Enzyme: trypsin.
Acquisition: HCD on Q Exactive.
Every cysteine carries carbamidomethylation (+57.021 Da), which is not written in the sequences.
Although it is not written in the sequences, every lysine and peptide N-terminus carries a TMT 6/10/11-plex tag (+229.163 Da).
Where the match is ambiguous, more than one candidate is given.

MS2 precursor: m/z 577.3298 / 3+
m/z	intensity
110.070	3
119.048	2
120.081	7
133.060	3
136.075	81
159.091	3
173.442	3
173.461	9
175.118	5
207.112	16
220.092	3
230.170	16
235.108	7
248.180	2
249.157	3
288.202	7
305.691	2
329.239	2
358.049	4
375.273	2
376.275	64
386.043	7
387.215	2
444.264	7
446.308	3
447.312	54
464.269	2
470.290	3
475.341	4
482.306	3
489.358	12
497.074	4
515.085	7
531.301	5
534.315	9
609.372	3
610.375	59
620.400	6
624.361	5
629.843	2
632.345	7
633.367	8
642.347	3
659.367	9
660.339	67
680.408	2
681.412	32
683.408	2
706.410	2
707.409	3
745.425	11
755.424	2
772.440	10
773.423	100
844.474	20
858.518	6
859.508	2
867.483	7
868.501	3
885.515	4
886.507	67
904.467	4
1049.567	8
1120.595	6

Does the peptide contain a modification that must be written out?
No reportable modification.

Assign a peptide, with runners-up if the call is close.
VDSELIYAYAK (99%)

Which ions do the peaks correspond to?
- immonium Y, 136.08
- internal-YA-28, 207.11
- whole tag, 230.17
- internal-YA, 235.11
- y(3)^2+, 305.69
- b(1), 329.24
- y(1), 376.28
- b(2), 444.26
- y(2), 447.31
- b(3), 531.30
- y(3), 610.38
- a(4), 632.35
- b(4), 660.34
- y(4), 681.41
- a(5), 745.43
- b(5), 773.42
- y(5), 844.47
- b(6)-18, 868.50
- b(6), 886.51
- b(7), 1049.57

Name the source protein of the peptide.
Clathrin heavy chain 1 (CHC1, Q0WNJ6), residues 1183 to 1193; it is shared, with other genes numbering 3.